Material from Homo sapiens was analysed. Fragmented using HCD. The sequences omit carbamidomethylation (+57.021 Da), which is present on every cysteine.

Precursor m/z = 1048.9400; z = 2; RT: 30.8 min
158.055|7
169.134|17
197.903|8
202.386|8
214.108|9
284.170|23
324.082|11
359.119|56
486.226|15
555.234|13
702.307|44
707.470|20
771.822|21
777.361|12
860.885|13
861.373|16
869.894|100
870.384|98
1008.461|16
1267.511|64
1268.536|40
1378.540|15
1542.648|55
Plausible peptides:
#1 DQDPVFQGSDSSGYQSDHK	probable
Modifications: none | Formula: C87H125N25O36 | Precursor error: -3.1 ppm | Bonds covered: 7 of 18 | Neutral mass: 2095.865 Da
Fragment annotation:
158.055|7 "?"
169.134|17 "?"
197.903|8 "?"
202.386|8 "?"
214.108|9 "?"
284.170|23 "y2"
324.082|11 "?"
359.119|56 "b3"
486.226|15 "y4"
555.234|13 "b5"
702.307|44 "b6"
707.470|20 "?"
771.822|21 "y14^2+"
777.361|12 "y6"
860.885|13 "y16-H2O^2+"
861.373|16 "y16-NH3^2+"
869.894|100 "y16^2+"
870.384|98 "?"
1008.461|16 "?"
1267.511|64 "y12"
1268.536|40 "?"
1378.540|15 "y13-NH3"
1542.648|55 "y14"